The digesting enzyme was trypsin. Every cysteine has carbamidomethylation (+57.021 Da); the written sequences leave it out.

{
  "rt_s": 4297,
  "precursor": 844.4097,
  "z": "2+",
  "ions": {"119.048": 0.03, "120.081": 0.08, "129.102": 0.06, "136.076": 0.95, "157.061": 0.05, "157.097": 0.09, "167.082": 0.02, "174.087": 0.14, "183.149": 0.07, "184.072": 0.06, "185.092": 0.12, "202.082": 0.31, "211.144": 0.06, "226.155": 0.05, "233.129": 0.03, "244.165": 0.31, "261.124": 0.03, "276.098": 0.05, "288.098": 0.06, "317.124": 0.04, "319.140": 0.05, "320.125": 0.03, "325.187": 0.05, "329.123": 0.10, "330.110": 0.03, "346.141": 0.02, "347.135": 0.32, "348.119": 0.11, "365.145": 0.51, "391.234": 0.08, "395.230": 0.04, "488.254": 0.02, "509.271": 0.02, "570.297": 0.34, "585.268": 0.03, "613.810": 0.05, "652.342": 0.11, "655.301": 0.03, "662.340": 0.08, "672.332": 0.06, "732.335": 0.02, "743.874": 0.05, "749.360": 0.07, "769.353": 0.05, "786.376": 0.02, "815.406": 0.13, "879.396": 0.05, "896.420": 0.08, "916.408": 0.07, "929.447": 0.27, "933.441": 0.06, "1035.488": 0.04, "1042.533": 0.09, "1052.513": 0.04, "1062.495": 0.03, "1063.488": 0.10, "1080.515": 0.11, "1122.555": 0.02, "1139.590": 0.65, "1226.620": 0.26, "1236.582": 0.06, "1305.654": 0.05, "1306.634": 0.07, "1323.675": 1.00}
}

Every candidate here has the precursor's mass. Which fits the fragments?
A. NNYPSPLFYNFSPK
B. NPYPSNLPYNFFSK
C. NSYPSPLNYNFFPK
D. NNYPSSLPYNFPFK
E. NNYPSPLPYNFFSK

NSYPSPLNYNFFPK, candidate C. The b and y ions that match come to 3 for A, 1 for B, 15 for C, 3 for D and 1 for E.

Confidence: 99%
Peaks accounted for: 120.081 -> imm. F | 129.102 -> y1-H2O+ | 136.076 -> imm. Y | 157.097 -> internal PS-CO | 167.082 -> internal PS-H2O | 174.087 -> a2+ | 183.149 -> internal PL-CO | 184.072 -> b2-H2O+ | 185.092 -> internal PS | 202.082 -> b2+ | 211.144 -> internal PL | 226.155 -> y2-H2O+ | 233.129 -> internal YP-CO | 244.165 -> y2+ | 261.124 -> internal YP | 325.187 -> internal PLN | 347.135 -> b3-H2O+ | 348.119 -> b3-NH3+ | 365.145 -> b3+ | 391.234 -> y3+ | 395.230 -> internal PSPL | 509.271 -> internal PSPLN | 570.297 -> y9++ | 613.810 -> y10++ | 652.342 -> y5+ | 662.340 -> y11++ | 672.332 -> internal PSPLNY | 743.874 -> y12++ | 749.360 -> internal PLNYNF | 815.406 -> y6+ | 929.447 -> y7+ | 1042.533 -> y8+ | 1122.555 -> y9-NH3+ | 1139.590 -> y9+ | 1226.620 -> y10+ | 1305.654 -> y11-H2O+ | 1306.634 -> y11-NH3+ | 1323.675 -> y11+